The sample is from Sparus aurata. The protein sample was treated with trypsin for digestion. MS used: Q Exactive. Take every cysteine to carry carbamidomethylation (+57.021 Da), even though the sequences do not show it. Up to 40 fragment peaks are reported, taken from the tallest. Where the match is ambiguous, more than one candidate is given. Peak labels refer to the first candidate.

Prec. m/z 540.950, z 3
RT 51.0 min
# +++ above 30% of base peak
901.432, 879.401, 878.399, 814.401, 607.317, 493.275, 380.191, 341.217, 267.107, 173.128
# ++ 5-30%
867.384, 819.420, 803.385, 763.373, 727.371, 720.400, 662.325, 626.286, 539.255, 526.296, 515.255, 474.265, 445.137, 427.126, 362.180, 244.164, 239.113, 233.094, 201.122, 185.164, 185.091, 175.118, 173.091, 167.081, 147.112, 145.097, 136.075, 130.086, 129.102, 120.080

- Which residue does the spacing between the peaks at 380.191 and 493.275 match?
  Peak-to-peak difference 113.084; matches leucine or isoleucine (L/I), residue mass 113.084.

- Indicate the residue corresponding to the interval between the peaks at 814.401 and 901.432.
  The separation is 87.031, consistent with serine (S) at residue mass 87.032.

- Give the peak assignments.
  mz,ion
147.112,y1 +K
526.296,y4 +HLE
727.371,y6 +SN
814.401,y7 +S
901.432,y8 +S
267.107,b2 +HE
380.191,b3 +L
493.275,b4 +L
607.317,b5 +N
720.400,b6 +L
129.102,y1-18
130.086,y1-17
362.180,b3-18
239.113,a2
341.217,int. LLN

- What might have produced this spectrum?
  HELLNLSSSNHLEK (confidence 99%)

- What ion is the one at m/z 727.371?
  The ion at m/z 727.371 is y6, corresponding to the last 6 residues (SNHLEK), charge 1+.

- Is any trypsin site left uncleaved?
  Missed cleavages: none.

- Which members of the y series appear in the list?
  y1, y4, y6, y7 and y8.

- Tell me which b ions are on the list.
  b2, b3, b4, b5 and b6.